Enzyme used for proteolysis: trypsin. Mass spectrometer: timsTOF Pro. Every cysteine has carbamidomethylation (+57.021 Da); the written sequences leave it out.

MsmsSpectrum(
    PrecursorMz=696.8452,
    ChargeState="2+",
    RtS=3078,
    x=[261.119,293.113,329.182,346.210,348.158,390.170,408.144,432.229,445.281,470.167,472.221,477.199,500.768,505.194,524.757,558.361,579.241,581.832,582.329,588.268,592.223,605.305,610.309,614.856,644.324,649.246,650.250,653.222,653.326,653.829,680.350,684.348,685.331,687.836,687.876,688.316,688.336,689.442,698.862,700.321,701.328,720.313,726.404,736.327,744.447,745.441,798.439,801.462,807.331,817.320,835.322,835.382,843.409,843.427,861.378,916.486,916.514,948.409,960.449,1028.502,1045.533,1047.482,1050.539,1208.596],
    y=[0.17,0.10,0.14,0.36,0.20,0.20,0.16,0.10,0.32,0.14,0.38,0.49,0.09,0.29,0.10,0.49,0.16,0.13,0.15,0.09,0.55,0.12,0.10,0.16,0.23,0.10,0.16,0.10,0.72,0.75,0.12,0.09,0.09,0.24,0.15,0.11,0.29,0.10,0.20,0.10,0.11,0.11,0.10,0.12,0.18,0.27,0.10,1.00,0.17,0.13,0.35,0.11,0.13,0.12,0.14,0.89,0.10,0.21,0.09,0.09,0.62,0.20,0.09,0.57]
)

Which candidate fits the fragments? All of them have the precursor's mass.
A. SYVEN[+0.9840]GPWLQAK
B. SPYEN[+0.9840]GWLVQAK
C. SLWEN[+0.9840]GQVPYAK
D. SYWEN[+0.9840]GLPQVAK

Answer: B
Matched ions (b and y): 3 for A, 16 for B, 1 for C and 3 for D.

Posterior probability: 99%
Peak annotations:
346.21  y(3)
445.28  y(4)
558.36  y(5)
744.45  y(6)
801.46  y(7)
916.49  y(8)
1045.53  y(9)
1208.60  y(10)
653.33  y(11)++
348.16  b(3)
477.20  b(4)
592.22  b(5)
649.25  b(6)
835.32  b(7)
948.41  b(8)
1047.48  b(9)
329.18  y(3)-NH3
1028.50  y(9)-NH3
644.32  y(11)-H2O++
817.32  b(7)-H2O
807.33  a(7)
687.84  precursor-H2O++
688.34  precursor-NH3++
293.11  int(YE)
472.22  int(N[+0.9840]GWL)
505.19  int(PYEN[+0.9840])
653.83  y(11)++ isotope